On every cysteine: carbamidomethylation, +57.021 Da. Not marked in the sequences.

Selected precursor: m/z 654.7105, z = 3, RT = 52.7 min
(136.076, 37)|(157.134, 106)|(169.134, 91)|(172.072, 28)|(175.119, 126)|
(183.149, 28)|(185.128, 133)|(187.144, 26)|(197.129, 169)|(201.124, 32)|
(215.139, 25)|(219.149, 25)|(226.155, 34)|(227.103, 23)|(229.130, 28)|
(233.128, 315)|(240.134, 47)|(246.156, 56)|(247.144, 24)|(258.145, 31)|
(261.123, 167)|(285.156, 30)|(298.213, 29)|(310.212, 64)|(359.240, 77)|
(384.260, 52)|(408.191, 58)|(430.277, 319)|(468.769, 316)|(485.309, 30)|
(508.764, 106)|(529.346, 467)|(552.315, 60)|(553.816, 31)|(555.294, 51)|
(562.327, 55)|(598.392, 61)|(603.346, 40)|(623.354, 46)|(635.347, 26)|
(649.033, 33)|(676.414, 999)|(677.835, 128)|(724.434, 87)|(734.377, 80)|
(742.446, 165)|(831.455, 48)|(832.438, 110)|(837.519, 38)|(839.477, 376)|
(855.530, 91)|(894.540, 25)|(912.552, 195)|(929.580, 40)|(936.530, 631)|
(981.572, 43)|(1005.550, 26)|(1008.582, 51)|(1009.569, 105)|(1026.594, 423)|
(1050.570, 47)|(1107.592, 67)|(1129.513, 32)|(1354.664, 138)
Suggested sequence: KVGVTLGSLGNPYFVALAR
Est. probability: 99%
Theoretical neutral mass: 1961.1098 Da | Mass error: -0.1 ppm | Share of listed intensity explained: 84% | Cleavages seen: 14 of 18 | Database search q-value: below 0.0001 | Neutral mass: 1961.110 Da | Stretches of unproven order: K1-V4, G7-S8
Assignments:
(136.076, 37) Y immonium|(157.134, 106) int AL-28|(169.134, 91) none|(172.072, 28) int GN|(175.119, 126) y1|
(183.149, 28) none|(185.128, 133) int AL|(187.144, 26) int TL-28|(197.129, 169) int TL-18|(201.124, 32) int VT|
(215.139, 25) int TL|(219.149, 25) int FV-28|(226.155, 34) none|(227.103, 23) none|(229.130, 28) y2-17|
(233.128, 315) int PY-28|(240.134, 47) int GVT-18|(246.156, 56) y2|(247.144, 24) int FV|(258.145, 31) int GVT|
(261.123, 167) int PY|(285.156, 30) int LGN|(298.213, 29) none|(310.212, 64) none|(359.240, 77) y3|
(384.260, 52) b4|(408.191, 58) int PYF|(430.277, 319) y4|(468.769, 316) y8^2|(485.309, 30) b5|
(508.764, 106) none|(529.346, 467) y5|(552.315, 60) none|(553.816, 31) b12-17^2|(555.294, 51) none|
(562.327, 55) b12^2|(598.392, 61) b6|(603.346, 40) none|(623.354, 46) none|(635.347, 26) b13-17^2|
(649.033, 33) prec-17^3|(676.414, 999) y6|(677.835, 128) none|(724.434, 87) b8-18|(734.377, 80) none|
(742.446, 165) b8|(831.455, 48) none|(832.438, 110) none|(837.519, 38) b9-18|(839.477, 376) y7|
(855.530, 91) b9|(894.540, 25) b10-18|(912.552, 195) b10|(929.580, 40) none|(936.530, 631) y8|
(981.572, 43) none|(1005.550, 26) none|(1008.582, 51) b11-18|(1009.569, 105) b11-17|(1026.594, 423) b11|
(1050.570, 47) y9|(1107.592, 67) y10|(1129.513, 32) none|(1354.664, 138) none

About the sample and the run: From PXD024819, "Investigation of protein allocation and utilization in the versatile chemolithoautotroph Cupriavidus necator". Source species: Cupriavidus necator H16. Recorded for this sample: strain: H16 (DSM 428); genome: GCA_000009285.2; material: whole cells; setting: chemostat steady state; medium: minimal medium, ammonium limitation (fructose carbon source); dilution rate: 0.20 per hour. Proteins were cut into peptides with trypsin. Instrument and fragmentation method: Q Exactive HF, HCD.